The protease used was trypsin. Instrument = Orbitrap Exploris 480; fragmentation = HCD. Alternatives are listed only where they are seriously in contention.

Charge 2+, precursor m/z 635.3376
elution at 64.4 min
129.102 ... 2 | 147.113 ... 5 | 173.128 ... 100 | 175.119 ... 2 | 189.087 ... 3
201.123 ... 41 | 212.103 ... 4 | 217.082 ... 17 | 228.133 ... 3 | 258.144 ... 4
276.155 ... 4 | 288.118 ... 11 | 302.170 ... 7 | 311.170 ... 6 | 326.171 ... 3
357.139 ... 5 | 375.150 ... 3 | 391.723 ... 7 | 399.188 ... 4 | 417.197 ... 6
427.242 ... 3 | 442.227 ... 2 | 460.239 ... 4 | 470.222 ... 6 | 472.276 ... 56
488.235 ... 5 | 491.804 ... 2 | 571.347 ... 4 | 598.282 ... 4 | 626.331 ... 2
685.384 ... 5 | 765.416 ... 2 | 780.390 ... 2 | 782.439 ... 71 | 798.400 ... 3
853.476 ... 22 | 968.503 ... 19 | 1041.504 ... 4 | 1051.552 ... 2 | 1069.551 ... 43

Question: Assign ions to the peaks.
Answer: 147.113 is y_1; 276.155 is y_2; 472.276 is y_4; 571.347 is y_5; 685.384 is y_6; 782.439 is y_7; 391.723 is y_7++; 853.476 is y_8; 427.242 is y_8++; 968.503 is y_9; 1069.551 is y_10; 201.123 is b_2; 302.170 is b_3; 417.197 is b_4; 488.235 is b_5; 798.400 is b_8; 129.102 is y_1-H2O; 258.144 is y_2-H2O; 765.416 is y_7-NH3; 399.188 is b_4-H2O; 470.222 is b_5-H2O; 780.390 is b_8-H2O; 173.128 is a_2; 460.239 is a_5; 626.331 is parent-H2O++; 189.087 is int TD-CO; 212.103 is int PN; 217.082 is int TD; 288.118 is int TDA; 311.170 is int PNV; 326.171 is int PVE

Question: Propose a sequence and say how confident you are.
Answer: SITDAPNVPVEK
Reliability: 99%
Other contenders: nothing close

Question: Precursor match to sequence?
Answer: By calculation the m/z is 635.3379, which means an error of -0.5 ppm.

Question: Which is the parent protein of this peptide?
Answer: Transporter component protein (RL3686, Q1MD04, Rhizobium johnstonii), residues 229 to 240; it is shared, with other genes numbering 4.

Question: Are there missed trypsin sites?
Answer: Missed cleavages: none.

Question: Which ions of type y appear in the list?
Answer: y1, y2, y4, y5, y6, y7, y8, y9 and y10.